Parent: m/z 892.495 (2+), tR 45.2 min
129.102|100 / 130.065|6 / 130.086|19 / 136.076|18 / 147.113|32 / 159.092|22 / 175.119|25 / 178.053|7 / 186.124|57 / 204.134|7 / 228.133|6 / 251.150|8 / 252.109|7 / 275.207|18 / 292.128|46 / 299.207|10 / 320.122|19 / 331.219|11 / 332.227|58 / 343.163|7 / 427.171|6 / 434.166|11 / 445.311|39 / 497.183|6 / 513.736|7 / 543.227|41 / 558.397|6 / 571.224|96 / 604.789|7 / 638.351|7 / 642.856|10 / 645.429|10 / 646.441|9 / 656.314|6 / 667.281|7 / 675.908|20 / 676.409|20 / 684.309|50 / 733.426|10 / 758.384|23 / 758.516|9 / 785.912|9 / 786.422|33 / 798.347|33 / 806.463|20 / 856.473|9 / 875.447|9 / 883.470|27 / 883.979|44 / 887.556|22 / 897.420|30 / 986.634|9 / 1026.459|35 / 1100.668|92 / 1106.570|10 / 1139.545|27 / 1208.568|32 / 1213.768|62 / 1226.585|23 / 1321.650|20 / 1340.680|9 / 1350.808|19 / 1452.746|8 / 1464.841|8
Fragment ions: [(147.113, "y1 +K"), (275.207, "y2 +K"), (332.227, "y3 +G"), (445.311, "y4 +L"), (558.397, "y5 +L"), (645.429, "y6 +S"), (758.516, "y7 +L"), (887.556, "y8 +E"), (1100.668, "y10 +NV"), (1350.808, "y12 +HI"), (675.908, "y12^2"), (1464.841, "y13 +N"), (806.463, "y14^2 +F"), (320.122, "b2 +[Carbamidomethyl]-DF"), (434.166, "b3 +N"), (571.224, "b4 +H"), (684.309, "b5 +I"), (798.347, "b6 +N"), (897.420, "b7 +V"), (1026.459, "b8 +E"), (513.736, "b8^2"), (1139.545, "b9 +L"), (1226.585, "b10 +S"), (1452.746, "b12 +LL"), (129.102, "y1-H2O"), (130.086, "y1-NH3"), (667.281, "b5-NH3"), (1208.568, "b10-H2O"), (604.789, "b10-H2O^2"), (1321.650, "b11-H2O"), (292.128, "a2"), (543.227, "a4"), (656.314, "a5"), (883.979, "precursor-NH3^2"), (186.124, "internal GK"), (228.133, "internal IN"), (251.150, "internal HI"), (252.109, "internal NH"), (299.207, "internal LGK"), (343.163, "internal NVE"), (676.409, "y12^2 M+1")]
Best match: [Carbamidomethyl]-DFNHINVELSLLGKK
Confidence: moderate, 65%
Other contenders: D[Carbamidomethyl]FNHINVELSLLGKK, very low, 25%
These differ only in where the modification sits.
Organism: Homo sapiens
Measured neutral mass: 1782.975 Da

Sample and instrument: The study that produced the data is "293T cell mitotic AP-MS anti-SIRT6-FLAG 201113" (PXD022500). The sample was obtained from Homo sapiens. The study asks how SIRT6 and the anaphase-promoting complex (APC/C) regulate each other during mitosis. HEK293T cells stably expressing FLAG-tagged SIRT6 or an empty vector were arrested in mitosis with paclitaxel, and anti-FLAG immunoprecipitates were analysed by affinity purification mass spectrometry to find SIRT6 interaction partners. Paclitaxel-arrested 293T cells lysed, anti-FLAG immunoprecipitation, SDS-PAGE, in-gel tryptic digestion; nano-LC C18 120 min gradient, Q Exactive HF-X DDA, ion trap CID MS/MS; Sequest HT/Proteome Discoverer and SAINT scoring. Recorded for this sample: strain: HEK293T; material: cells; treatment: paclitaxel (mitotic arrest); time: mitosis; medium: DMEM with 10% fetal bovine serum; extract: anti-FLAG immunoprecipitation, in-gel digest. Proteolytic enzyme: trypsin. The technique used to fragment the peptides was HCD.